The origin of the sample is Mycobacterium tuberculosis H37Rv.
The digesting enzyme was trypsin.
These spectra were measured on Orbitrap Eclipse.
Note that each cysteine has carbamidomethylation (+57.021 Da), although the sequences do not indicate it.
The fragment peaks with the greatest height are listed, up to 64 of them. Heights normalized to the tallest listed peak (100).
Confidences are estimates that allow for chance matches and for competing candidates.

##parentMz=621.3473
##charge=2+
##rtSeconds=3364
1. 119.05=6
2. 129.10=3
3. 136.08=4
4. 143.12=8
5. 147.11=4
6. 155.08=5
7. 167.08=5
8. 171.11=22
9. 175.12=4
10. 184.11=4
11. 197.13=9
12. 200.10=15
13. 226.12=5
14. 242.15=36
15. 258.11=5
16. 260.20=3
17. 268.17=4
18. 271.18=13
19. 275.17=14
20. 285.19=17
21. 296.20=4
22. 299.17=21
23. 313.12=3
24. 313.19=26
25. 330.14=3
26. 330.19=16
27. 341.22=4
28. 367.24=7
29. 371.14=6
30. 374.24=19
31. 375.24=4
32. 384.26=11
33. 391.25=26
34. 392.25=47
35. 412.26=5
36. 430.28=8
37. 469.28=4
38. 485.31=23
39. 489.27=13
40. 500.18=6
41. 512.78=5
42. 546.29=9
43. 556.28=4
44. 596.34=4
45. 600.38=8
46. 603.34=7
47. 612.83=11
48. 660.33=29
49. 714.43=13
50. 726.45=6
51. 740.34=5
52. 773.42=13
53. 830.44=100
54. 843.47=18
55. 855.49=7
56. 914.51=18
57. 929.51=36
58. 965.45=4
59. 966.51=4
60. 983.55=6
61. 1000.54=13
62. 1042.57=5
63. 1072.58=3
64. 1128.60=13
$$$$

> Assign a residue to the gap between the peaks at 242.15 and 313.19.
With a residue mass of 71.04, alanine (A) matches the gap of 71.04.

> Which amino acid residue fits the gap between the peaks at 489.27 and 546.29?
Subtraction gives 57.02, which matches the residue mass of glycine (G) (57.02).

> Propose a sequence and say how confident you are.
IGAAVGINGDVGAK [99%]

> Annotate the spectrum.
830.44 is y_9, 929.51 is y_10, 242.15 is b_3, 660.33 is y_7, 313.19 is b_4, 171.11 is b_2, 299.17 is int. GAAV, 374.24 is y_4, 285.19 is a_4, 200.10 is int. GAA, 275.17 is y_3, 489.27 is y_5, 1000.54 is y_11, 773.42 is y_8, 1128.60 is y_13, 384.26 is a_5, 612.83 is p-NH3++, 546.29 is y_6, 143.12 is a_2, 412.26 is b_5, 341.22 is int. AVGI, 469.28 is b_6, 147.11 is y_1, 129.10 is y_1-H2O

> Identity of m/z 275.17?
The ion y_3 accounts for m/z 275.17: the last 3 residues (GAK), charge 1+.

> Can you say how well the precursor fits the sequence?
Expected m/z 621.3461; deviation +2.0 ppm.